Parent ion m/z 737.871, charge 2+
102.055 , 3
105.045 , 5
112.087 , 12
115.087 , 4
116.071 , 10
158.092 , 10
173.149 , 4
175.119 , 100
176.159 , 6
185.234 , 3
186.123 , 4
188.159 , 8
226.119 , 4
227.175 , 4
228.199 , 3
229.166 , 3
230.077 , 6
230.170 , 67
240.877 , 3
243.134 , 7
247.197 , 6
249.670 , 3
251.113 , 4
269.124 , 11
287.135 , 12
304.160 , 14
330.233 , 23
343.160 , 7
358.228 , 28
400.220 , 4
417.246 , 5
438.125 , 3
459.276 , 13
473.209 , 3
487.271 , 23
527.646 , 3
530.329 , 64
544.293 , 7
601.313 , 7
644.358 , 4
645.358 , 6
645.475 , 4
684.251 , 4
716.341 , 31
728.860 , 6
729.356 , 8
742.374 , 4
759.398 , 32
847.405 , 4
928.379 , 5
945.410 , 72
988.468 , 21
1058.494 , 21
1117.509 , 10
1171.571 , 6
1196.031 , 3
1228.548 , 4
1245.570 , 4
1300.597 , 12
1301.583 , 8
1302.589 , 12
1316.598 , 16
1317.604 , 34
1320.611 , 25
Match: (tmt)-QEGGDNDLIER - 0.99
Calculated monoisotopic mass: 1473.7262 Da
Cleavages seen: 10 of 10
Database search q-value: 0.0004
Protein match: Adenylosuccinate lyase (ADSL, A0A5F9D1F8)
Residues: 430-440
Organism: Oryctolagus cuniculus
Residues the ladder does not order: none
Marked peaks:
102.055 , 3 imm E
105.045 , 5 unknown
112.087 , 12 imm R-NH3
115.087 , 4 unknown
116.071 , 10 unknown
158.092 , 10 y1-NH3
173.149 , 4 unknown
175.119 , 100 y1
176.159 , 6 unknown
185.234 , 3 unknown
186.123 , 4 unknown
188.159 , 8 unknown
226.119 , 4 unknown
227.175 , 4 int LI
228.199 , 3 unknown
229.166 , 3 unknown
230.077 , 6 int DN
230.170 , 67 tag ion
240.877 , 3 unknown
243.134 , 7 int IE
247.197 , 6 unknown
249.670 , 3 unknown
251.113 , 4 unknown
269.124 , 11 unknown
287.135 , 12 y2-NH3
304.160 , 14 y2
330.233 , 23 a1
343.160 , 7 int NDL
358.228 , 28 b1
400.220 , 4 y3-NH3
417.246 , 5 y3
438.125 , 3 unknown
459.276 , 13 a2
473.209 , 3 unknown
487.271 , 23 b2
527.646 , 3 unknown
530.329 , 64 y4
544.293 , 7 b3
601.313 , 7 b4
644.358 , 4 unknown
645.358 , 6 y5
645.475 , 4 unknown
684.251 , 4 unknown
716.341 , 31 b5
728.860 , 6 prec-H2O^2+
729.356 , 8 prec-NH3^2+
742.374 , 4 y6-NH3
759.398 , 32 y6
847.405 , 4 unknown
928.379 , 5 b7-NH3
945.410 , 72 b7
988.468 , 21 y9
1058.494 , 21 b8
1117.509 , 10 y10
1171.571 , 6 b9
1196.031 , 3 unknown
1228.548 , 4 unknown
1245.570 , 4 unknown
1300.597 , 12 unknown
1301.583 , 8 unknown
1302.589 , 12 unknown
1316.598 , 16 unknown
1317.604 , 34 unknown
1320.611 , 25 unknown

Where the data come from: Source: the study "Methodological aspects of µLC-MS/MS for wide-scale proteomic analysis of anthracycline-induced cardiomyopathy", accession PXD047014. Sampled organism(s): Oryctolagus cuniculus. The sample: strain: New Zealand White; material: left ventricular myocardium; tmt channels: daunorubicin-treated and saline control, 3 animals each. Peptides were produced with trypsin as the protease. Instrument and fragmentation method: Q Exactive, HCD.